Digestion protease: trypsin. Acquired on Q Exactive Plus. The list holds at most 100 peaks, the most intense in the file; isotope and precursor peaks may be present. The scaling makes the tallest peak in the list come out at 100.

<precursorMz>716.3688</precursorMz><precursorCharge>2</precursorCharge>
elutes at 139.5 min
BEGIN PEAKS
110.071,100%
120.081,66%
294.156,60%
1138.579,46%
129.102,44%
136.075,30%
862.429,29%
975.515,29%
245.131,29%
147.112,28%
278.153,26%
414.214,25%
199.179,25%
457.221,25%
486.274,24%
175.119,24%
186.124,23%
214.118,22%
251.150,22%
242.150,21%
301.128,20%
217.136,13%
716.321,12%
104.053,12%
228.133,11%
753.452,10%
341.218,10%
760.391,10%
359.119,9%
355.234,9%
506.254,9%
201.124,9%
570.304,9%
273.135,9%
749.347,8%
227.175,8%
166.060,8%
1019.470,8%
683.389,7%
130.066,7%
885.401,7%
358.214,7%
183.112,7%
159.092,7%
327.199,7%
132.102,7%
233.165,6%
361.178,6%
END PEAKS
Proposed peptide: (+43.01)-IHYLLNEDIMK
Certainty: 85%
Alternatives: none of these [15%]
PTMs: carbamylation on the N-terminus
Molecular formula: C64H102N16O19S
Explained intensity: 64%
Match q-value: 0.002
Ions assigned:
* 147.112 = y1
* 278.153 = y2
* 749.347 = y6
* 862.429 = y7
* 975.515 = y8
* 1138.579 = y9
* 294.156 = b2
* 457.221 = b3
* 570.304 = b4
* 683.389 = b5
* 129.102 = a1
* 199.179 = int LL-CO
* 217.136 = int IM-CO
* 227.175 = int LL
* 228.133 = int LN
* 245.131 = int IM
* 273.135 = int HY-CO
* 301.128 = int HY
* 341.218 = int LLN
* 359.119 = int NED
* 414.214 = int HYL
* 104.053 = immonium M
* 110.071 = immonium H
* 136.075 = immonium Y